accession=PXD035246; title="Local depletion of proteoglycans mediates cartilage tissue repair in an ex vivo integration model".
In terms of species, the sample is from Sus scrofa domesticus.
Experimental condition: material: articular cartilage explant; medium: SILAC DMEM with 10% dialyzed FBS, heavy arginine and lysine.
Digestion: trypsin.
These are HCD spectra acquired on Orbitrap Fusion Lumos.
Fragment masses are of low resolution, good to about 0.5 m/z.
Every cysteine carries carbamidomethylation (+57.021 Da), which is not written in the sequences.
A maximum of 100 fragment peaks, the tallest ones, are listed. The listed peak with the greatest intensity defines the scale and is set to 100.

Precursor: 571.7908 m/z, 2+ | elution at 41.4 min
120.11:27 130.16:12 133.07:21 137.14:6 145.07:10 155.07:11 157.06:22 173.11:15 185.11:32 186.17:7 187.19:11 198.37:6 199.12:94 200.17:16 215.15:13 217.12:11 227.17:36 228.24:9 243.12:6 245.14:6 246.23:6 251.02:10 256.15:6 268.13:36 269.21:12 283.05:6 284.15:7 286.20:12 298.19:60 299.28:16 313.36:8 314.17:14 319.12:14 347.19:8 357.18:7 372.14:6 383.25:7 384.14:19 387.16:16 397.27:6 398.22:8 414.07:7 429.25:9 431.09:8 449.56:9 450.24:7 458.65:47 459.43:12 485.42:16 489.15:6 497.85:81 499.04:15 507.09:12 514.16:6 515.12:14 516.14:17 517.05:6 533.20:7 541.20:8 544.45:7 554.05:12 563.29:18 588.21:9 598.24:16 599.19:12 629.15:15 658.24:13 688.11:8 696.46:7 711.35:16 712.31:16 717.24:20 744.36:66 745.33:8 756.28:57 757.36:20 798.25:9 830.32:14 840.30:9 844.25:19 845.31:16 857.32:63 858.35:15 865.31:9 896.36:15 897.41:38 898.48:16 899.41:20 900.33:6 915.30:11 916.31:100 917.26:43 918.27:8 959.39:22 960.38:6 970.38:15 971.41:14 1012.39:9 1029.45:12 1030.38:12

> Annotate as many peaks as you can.
155.07 → y1
256.15 → y2
313.36 → y3
384.14 → y4
756.28 → y7
916.31 → y8
458.65 → y8^2+
1029.45 → y9
227.17 → b2
387.16 → b3
830.32 → b7
137.14 → y1-H2O
1012.39 → y9-NH3
970.38 → b9-H2O
199.12 → a2
757.36 → y7 13C
917.26 → y8 13C

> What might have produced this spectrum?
{"LLCWADAGTK(+8)": "near certain"}

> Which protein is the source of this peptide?
Nidogen-2 (NID2, A0A8D1KR58), residues 1303 to 1312 (not unique: other genes encoding it, 3).

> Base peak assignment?
The m/z 916.31 peak is y8, meaning the last 8 residues (CWADAGTK), charge 1+.

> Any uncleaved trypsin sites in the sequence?
Count: 0.

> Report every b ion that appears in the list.
b2, b3 and b7.